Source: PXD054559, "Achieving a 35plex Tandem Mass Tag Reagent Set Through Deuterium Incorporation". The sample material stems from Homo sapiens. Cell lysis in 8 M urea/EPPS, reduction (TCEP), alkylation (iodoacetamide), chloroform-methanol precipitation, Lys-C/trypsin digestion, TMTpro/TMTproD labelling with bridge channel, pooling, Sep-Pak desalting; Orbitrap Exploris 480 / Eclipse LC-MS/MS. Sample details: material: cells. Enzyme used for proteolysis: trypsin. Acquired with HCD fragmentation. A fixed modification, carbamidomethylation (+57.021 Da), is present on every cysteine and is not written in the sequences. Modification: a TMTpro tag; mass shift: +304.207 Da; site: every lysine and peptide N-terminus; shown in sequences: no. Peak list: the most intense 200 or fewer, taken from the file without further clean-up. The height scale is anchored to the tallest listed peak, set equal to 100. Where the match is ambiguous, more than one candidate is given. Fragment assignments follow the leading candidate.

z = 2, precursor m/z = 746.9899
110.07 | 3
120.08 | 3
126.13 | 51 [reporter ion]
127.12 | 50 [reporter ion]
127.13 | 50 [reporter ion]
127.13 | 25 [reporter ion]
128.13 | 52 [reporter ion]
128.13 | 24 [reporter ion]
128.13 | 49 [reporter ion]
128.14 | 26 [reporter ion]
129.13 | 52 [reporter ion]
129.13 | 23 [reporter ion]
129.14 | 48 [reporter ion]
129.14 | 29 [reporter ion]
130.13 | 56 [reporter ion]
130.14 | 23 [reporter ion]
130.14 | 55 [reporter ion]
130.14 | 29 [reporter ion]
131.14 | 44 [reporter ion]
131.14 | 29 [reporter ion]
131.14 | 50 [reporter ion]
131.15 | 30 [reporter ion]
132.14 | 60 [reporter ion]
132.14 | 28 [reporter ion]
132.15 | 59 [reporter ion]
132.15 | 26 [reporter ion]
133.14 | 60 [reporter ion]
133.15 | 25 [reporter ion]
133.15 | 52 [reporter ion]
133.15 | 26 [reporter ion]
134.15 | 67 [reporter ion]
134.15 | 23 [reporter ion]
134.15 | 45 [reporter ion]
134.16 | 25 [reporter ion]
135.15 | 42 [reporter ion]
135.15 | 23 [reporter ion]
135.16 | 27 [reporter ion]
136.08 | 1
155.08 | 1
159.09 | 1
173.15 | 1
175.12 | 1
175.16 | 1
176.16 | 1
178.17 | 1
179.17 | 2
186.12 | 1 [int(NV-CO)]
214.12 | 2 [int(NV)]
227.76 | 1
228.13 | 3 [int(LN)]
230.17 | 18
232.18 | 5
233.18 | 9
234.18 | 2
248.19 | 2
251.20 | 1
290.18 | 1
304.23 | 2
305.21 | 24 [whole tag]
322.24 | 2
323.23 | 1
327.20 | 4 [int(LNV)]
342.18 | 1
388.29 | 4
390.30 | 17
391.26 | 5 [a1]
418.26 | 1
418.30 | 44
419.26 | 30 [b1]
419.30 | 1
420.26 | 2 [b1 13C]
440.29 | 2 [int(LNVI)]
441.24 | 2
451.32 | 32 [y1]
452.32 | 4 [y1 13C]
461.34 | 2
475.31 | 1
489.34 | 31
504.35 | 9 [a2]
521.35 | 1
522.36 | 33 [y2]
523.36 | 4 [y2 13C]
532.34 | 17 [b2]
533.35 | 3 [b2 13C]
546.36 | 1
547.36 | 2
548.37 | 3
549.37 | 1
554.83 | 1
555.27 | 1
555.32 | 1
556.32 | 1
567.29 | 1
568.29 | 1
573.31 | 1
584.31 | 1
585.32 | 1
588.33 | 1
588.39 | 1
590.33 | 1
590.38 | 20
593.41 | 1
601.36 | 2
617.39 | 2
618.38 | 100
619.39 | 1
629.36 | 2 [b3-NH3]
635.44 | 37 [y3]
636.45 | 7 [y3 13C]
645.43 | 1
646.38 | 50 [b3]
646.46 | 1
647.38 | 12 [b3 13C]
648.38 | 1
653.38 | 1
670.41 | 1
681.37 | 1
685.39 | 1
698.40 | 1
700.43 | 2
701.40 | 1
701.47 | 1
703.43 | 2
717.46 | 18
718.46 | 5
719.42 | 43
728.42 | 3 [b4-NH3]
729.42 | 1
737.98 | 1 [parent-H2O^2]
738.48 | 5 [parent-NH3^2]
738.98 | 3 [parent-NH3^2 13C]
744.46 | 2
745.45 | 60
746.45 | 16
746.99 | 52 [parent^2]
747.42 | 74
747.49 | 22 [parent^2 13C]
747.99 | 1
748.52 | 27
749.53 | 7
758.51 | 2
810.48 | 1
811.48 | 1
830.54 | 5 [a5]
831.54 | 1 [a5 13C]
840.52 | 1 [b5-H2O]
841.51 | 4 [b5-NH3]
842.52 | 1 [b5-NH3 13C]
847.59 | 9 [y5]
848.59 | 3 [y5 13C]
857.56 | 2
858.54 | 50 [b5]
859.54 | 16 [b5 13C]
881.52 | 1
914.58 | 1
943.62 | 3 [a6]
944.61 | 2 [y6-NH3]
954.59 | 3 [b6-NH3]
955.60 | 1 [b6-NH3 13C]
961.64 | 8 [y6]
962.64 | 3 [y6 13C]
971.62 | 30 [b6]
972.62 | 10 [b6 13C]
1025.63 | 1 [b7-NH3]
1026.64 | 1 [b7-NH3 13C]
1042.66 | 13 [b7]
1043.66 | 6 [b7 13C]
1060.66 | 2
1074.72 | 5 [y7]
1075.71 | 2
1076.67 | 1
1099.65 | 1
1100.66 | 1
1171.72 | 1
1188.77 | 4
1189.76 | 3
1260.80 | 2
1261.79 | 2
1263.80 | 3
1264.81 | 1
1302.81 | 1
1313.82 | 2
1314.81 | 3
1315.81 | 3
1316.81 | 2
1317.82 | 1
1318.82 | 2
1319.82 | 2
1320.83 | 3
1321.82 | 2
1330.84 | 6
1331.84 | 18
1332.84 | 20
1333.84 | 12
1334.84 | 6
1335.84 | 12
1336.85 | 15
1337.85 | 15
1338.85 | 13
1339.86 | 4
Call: NLNVILAK (confidence 99%)
Elemental formula: C56[13C]14H123N13[15N]4O17 | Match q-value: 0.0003 | Source protein: Alpha-2-macroglobulin receptor-associated protein (LRPAP1, P30533) | Neutral mass: 1491.965 Da | Order not fixed by the main ion series: V4-I5